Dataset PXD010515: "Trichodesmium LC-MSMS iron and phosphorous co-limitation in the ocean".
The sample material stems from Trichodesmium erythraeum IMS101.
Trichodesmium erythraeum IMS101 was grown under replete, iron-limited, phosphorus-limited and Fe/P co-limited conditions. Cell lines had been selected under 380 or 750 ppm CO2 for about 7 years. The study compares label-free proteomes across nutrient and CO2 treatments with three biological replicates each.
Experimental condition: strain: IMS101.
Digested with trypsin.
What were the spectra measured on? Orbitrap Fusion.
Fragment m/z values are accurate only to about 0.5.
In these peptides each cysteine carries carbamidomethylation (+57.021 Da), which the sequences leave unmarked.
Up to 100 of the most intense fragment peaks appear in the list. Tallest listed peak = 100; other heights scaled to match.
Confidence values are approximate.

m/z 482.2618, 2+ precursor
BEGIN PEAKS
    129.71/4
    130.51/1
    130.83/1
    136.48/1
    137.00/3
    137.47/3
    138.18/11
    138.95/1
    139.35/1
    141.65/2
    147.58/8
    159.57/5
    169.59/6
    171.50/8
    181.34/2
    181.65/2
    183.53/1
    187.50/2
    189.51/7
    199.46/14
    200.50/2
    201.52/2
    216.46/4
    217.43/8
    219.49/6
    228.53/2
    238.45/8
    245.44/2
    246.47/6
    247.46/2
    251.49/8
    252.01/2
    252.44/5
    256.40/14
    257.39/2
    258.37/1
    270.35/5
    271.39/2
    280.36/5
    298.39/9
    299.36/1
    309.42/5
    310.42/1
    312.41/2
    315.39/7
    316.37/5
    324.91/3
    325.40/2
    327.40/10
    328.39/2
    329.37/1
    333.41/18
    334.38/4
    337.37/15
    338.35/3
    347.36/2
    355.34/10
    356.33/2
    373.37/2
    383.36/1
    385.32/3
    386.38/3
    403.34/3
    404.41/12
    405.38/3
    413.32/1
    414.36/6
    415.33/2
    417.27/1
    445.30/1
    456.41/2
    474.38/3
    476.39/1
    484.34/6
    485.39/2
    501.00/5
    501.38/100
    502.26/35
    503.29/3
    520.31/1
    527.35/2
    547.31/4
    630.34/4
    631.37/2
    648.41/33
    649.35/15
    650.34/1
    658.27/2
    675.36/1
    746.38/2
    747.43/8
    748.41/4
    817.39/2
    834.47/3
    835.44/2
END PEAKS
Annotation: y2 246.47, y3 333.41, y4 404.41, y5 501.38, y6 648.41, y7 747.43, y3-H2O 315.39, y4-H2O 386.38, b2-H2O 199.46, b3-H2O 298.39, y4 13C 405.38, y5 13C 502.26, y6 13C 649.35, y7 13C 748.41
Potential peptides: {"ESVFPASVK": 0.99}
Modifications: none | Protein: Transketolase (Tery_0450, Q119B5) | Species: Trichodesmium erythraeum